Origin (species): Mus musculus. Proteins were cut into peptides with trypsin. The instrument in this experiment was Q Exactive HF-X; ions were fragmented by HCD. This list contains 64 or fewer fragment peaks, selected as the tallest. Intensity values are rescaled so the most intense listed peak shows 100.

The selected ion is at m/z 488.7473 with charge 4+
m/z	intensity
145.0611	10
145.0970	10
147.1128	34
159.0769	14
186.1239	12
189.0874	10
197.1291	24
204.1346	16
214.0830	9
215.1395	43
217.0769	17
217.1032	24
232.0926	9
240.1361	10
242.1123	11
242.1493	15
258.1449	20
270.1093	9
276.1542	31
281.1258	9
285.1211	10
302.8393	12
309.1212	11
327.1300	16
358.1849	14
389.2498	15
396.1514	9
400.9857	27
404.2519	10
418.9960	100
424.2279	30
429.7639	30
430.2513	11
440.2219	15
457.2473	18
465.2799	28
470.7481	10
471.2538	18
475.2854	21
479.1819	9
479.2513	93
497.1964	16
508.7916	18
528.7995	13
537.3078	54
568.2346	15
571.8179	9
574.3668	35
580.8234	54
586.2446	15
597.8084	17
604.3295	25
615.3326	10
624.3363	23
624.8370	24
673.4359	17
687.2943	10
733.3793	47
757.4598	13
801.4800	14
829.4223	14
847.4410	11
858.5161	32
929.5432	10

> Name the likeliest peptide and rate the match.
1. EGTGSTATSSGSAGGAVGKGKGK, almost certain, 99%

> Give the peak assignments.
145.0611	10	unassigned
145.0970	10	unassigned
147.1128	34	y1+
159.0769	14	a2+
186.1239	12	y2-H2O+
189.0874	10	unassigned
197.1291	24	unassigned
204.1346	16	y2+
214.0830	9	int SSG-H2O
215.1395	43	unassigned
217.0769	17	unassigned
217.1032	24	unassigned
232.0926	9	int SSG
240.1361	10	unassigned
242.1123	11	unassigned
242.1493	15	unassigned
258.1449	20	unassigned
270.1093	9	b3-H2O+
276.1542	31	unassigned
281.1258	9	unassigned
285.1211	10	unassigned
302.8393	12	unassigned
309.1212	11	unassigned
327.1300	16	b4-H2O+
358.1849	14	unassigned
389.2498	15	y4+
396.1514	9	unassigned
400.9857	27	unassigned
404.2519	10	unassigned
418.9960	100	unassigned
424.2279	30	unassigned
429.7639	30	y10++
430.2513	11	unassigned
440.2219	15	unassigned
457.2473	18	unassigned
465.2799	28	y11++
470.7481	10	unassigned
471.2538	18	unassigned
475.2854	21	unassigned
479.1819	9	unassigned
479.2513	93	unassigned
497.1964	16	unassigned
508.7916	18	y12++
528.7995	13	y13-NH3++
537.3078	54	y13++
568.2346	15	unassigned
571.8179	9	y14-H2O++
574.3668	35	y6+
580.8234	54	y14++
586.2446	15	b7-H2O+
597.8084	17	unassigned
604.3295	25	unassigned
615.3326	10	y15-H2O++
624.3363	23	y15++
624.8370	24	y15++ iso1
673.4359	17	y7+
687.2943	10	b8-H2O+
733.3793	47	unassigned
757.4598	13	unassigned
801.4800	14	unassigned
829.4223	14	unassigned
847.4410	11	unassigned
858.5161	32	y10+
929.5432	10	y11+